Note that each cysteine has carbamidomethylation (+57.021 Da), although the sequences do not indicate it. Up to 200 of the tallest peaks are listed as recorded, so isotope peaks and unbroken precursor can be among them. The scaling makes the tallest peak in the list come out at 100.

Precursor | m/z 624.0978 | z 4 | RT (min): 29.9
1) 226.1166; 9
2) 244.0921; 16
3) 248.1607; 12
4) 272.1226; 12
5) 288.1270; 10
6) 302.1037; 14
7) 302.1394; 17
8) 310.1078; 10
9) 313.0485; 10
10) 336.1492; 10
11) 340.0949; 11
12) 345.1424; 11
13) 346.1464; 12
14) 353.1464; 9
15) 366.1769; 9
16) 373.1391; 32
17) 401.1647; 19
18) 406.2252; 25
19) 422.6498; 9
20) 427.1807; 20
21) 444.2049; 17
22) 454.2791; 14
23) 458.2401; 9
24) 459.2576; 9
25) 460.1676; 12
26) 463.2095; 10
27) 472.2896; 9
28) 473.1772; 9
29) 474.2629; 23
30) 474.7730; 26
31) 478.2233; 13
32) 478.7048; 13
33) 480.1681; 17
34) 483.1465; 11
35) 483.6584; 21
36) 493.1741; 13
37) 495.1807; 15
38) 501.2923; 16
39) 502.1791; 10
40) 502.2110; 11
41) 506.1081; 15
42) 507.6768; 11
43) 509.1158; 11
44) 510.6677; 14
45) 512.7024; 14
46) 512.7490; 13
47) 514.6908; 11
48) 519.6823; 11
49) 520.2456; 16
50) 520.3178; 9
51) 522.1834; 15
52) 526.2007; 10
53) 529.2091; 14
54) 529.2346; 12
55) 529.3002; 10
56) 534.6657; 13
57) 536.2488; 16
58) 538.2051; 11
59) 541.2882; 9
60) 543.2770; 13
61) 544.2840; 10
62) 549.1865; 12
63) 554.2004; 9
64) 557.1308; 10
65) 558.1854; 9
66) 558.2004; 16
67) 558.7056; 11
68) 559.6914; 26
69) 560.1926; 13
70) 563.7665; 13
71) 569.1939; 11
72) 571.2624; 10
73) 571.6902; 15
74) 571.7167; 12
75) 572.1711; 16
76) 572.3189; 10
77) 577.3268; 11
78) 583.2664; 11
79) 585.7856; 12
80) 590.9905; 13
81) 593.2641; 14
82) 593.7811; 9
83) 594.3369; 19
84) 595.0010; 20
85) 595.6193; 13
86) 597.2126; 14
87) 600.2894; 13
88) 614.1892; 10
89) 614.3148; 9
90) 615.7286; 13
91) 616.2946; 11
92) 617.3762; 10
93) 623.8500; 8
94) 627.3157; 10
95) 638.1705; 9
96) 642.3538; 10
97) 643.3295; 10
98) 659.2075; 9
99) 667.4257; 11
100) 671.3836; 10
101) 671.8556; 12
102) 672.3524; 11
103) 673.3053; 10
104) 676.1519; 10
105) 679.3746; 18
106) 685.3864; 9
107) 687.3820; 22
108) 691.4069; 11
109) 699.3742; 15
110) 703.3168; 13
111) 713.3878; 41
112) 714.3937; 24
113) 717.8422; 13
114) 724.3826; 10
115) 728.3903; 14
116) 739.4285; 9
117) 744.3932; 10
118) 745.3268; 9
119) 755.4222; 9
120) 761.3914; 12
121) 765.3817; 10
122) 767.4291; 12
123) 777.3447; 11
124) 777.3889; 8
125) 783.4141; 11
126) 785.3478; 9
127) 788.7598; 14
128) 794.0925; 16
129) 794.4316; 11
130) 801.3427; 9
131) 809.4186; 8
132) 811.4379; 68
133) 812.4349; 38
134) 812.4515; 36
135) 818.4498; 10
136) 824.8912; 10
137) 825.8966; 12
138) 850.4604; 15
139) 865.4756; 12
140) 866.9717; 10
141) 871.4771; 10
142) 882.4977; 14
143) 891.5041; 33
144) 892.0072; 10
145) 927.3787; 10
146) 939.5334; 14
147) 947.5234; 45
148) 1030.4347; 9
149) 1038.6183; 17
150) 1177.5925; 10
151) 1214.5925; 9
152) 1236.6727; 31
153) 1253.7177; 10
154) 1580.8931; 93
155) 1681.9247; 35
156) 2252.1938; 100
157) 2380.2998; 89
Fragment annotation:
| m/z | ion |
|---|---|
| 472.2896 | y4 |
| 811.4379 | y8 |
| 406.2252 | y8(2+) |
| 939.5334 | y9 |
| 1038.6183 | y10 |
| 577.3268 | y11(2+) |
| 755.4222 | y14(2+) |
| 1580.8931 | y15 |
| 1681.9247 | y16 |
| 594.3369 | y17(3+) |
| 2252.1938 | y22 |
| 2380.2998 | y23 |
| 794.0925 | y23(3+) |
| 614.3148 | b6 |
| 713.3878 | b7 |
| 812.4515 | b8 |
| 728.3903 | b14(2+) |
| 454.2791 | y4-H2O |
| 882.4977 | y17-NH3(2+) |
| 685.3864 | a7 |
| 244.0921 | int. AGD |
| 373.1391 | int. AGDE |
| 401.1647 | int. GDEV |
| 714.3937 | b7 13C |
| 794.4316 | y23(3+) 13C |
| 812.4349 | y8 13C |
Candidate: LKAGDEVVTAEKVDVKPGNASPLR, 90%
PTMs: none
Explained intensity: 32%
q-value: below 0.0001
Protein: Large ribosomal subunit protein uL2 (rplB, B8H4D7)
Protein's organism: Caulobacter vibrioides

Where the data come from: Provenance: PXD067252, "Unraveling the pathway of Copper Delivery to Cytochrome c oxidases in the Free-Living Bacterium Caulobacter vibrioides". The sample was sourced from Caulobacter vibrioides NA1000. Recorded for this sample: strain: NA1000; material: whole cells. Proteins were proteolysed with trypsin. Analysis was carried out on timsTOF Pro.